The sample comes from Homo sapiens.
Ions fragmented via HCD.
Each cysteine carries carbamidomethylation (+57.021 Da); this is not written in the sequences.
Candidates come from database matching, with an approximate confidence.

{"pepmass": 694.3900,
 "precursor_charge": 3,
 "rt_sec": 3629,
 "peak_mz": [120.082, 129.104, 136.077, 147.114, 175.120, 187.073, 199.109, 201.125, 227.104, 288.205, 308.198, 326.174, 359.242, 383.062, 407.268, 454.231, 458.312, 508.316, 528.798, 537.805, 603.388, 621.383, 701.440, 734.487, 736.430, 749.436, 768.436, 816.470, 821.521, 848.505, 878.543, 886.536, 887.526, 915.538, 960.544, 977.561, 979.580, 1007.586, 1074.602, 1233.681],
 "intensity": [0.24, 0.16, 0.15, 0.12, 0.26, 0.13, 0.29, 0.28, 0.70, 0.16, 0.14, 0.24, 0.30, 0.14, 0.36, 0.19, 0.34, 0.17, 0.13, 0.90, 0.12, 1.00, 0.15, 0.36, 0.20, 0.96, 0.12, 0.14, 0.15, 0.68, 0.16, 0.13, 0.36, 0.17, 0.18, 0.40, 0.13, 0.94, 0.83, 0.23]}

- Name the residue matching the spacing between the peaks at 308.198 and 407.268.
  The residue matching the gap of 99.070 is valine (V), residue mass 99.068.

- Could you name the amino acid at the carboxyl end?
  R, that is, arginine.

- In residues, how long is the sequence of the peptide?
  19 residues in total.

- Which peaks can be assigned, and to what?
  y1 +R (175.12), y2 +L (288.21), y3 +A (359.24), y4 +V (458.31), y5 +Y (621.38), y6 +Q (749.44), y7 +V (848.51), y9 +PE (1074.60), y9^2+ (537.81), b3 +PPL (308.20), b4 +V (407.27), b5 +T (508.32), b7 +LL (734.49), b8 +S (821.52), b9 +G (878.54), b10 +E (1007.59), b12 +PE (1233.68), y9-H2O^2+ (528.80), b6-H2O (603.39), internal GE (187.07), internal EP-CO (199.11), internal VT (201.13), internal EP (227.10), internal PEV (326.17), internal PEVQ (454.23), immonium Y (136.08)

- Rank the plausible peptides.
  1. PPLVTLLSGEPEVQYVALR (fairly confident)

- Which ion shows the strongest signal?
  m/z 621.383 is y5: the last 5 residues (YVALR), charge 1+.

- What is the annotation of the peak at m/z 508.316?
  m/z 508.316 is labelled b5, which refers to the first 5 residues (PPLVT), charge 1+.